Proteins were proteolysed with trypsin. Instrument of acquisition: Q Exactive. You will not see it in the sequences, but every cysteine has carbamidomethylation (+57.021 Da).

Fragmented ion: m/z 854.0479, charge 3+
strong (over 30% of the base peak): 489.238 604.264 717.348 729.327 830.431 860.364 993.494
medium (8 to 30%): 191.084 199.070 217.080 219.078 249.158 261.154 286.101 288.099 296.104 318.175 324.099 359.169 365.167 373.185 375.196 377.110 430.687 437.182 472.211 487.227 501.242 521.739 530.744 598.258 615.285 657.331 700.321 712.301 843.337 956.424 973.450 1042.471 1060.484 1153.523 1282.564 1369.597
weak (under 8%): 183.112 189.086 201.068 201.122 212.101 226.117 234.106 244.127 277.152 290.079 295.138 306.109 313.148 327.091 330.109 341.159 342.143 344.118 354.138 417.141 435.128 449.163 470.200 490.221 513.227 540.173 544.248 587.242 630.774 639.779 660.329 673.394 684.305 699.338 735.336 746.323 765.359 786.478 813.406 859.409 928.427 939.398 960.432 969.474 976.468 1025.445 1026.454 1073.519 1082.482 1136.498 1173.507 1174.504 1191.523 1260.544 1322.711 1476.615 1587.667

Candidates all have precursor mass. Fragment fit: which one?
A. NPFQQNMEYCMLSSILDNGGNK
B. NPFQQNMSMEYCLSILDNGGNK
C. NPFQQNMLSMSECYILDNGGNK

C fits best. Matches among the b and y ions: 13 for A, 13 for B and 21 for C.

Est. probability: 0.99
Fragment matches: 183.112 [internal-LS-H2O] | 189.086 [internal-SE-CO] | 191.084 [internal-SM-CO] | 199.070 [internal-SE-H2O] | 201.068 [internal-SM-H2O] | 201.122 [internal-LS] | 212.101 [b2] | 217.080 [internal-SE] | 219.078 [internal-SM] | 244.127 [y2-NH3] | 249.158 [internal-YI-CO] | 261.154 [y2] | 277.152 [internal-YI] | 288.099 [internal-SMS-H2O] | 290.079 [internal-EC] | 296.104 [internal-CY-CO] | 306.109 [internal-SMS] | 318.175 [y3] | 324.099 [internal-CY] | 341.159 [b3-H2O] | 342.143 [b3-NH3] | 344.118 [internal-DNGG] | 359.169 [b3] | 373.185 [internal-PFQ] | 375.196 [y4] | 377.110 [internal-SEC] | 437.182 [internal-CYI] | 470.200 [b4-NH3] | 472.211 [y5-NH3] | 487.227 [b4] | 489.238 [y5] | 501.242 [internal-PFQQ] | 540.173 [internal-SECY] | 587.242 [y6-NH3] | 598.258 [b5-NH3] | 604.264 [y6] | 615.285 [b5] | 699.338 [y7-H2O] | 700.321 [y7-NH3] | 712.301 [b6-NH3] | 717.348 [y7] | 729.327 [b6] | 746.323 [internal-PFQQNM] | 813.406 [y8-NH3] | 830.431 [y8] | 843.337 [b7-NH3] | 860.364 [b7] | 956.424 [b8-NH3] | 973.450 [b8] | 976.468 [y9-NH3] | 993.494 [y9] | 1042.471 [b9-H2O] | 1060.484 [b9] | 1136.498 [y10-NH3] | 1153.523 [y10] | 1173.507 [b10-H2O] | 1174.504 [b10-NH3] | 1191.523 [b10] | 1260.544 [b11-H2O] | 1282.564 [y11] | 1369.597 [y12] | 1587.667 [y14]
Likely interfering peptide: HYTAAIPTNVVGPYDNFNIENGHVLSALINR, 4+, precursor 853.19. Ions: 544.248 [b5] | 657.331 [b6] | 673.394 [y6] | 786.478 [y7] | 969.474 [b9] | 1322.711 [y12]